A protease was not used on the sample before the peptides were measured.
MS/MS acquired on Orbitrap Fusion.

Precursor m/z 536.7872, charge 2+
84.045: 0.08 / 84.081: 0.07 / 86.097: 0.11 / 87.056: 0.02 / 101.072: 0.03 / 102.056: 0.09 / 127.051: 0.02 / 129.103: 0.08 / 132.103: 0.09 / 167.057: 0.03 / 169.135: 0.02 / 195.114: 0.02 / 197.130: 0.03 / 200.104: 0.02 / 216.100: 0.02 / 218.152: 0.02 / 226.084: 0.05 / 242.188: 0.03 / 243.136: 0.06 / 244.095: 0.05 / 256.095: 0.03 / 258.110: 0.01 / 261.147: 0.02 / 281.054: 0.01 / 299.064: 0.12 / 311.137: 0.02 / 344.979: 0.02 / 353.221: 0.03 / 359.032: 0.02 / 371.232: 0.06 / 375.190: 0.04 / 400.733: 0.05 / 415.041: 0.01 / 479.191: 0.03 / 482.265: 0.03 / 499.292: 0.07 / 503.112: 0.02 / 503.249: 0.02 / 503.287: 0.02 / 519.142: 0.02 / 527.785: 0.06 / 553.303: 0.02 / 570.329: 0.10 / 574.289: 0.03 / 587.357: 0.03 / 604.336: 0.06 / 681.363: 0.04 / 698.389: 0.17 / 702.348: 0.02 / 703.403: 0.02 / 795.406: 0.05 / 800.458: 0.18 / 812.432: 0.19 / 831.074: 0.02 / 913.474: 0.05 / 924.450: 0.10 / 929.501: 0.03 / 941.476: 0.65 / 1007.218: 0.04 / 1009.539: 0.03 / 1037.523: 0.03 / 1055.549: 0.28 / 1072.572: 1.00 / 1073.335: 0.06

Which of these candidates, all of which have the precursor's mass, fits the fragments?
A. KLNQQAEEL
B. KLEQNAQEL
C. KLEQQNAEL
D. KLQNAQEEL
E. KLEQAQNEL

Best fit: E
Matched b and y ions stand at 5 for A, 9 for B, 9 for C, 5 for D and 13 for E.

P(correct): 99%
Ion assignments: 1072.57 (prec), 941.48 (b(8)), 812.43 (b(7)), 698.39 (b(6)), 86.10 (imm L/I), 570.33 (b(5)), 924.45 (b(8)-17), 132.10 (y(1)), 102.06 (imm E), 84.05 (imm E-18), 84.08 (imm K-17), 499.29 (b(4)), 243.14 (y(2)-18), 371.23 (b(3)), 527.79 (prec-18^2+), 244.10 (int(NE)), 795.41 (b(7)-17), 226.08 (int(NE-18)), 681.36 (b(6)-17), 375.19 (y(3)), 482.27 (b(4)-17), 242.19 (b(2)), 574.29 (y(5)), 101.07 (imm Q), 353.22 (b(3)-18), 200.10 (int(QA)), 503.25 (y(4)), 87.06 (imm N), 553.30 (b(5)-17), 702.35 (y(6)), 216.10 (int(NE-28)), 261.15 (y(2)), 258.11 (int(EQ))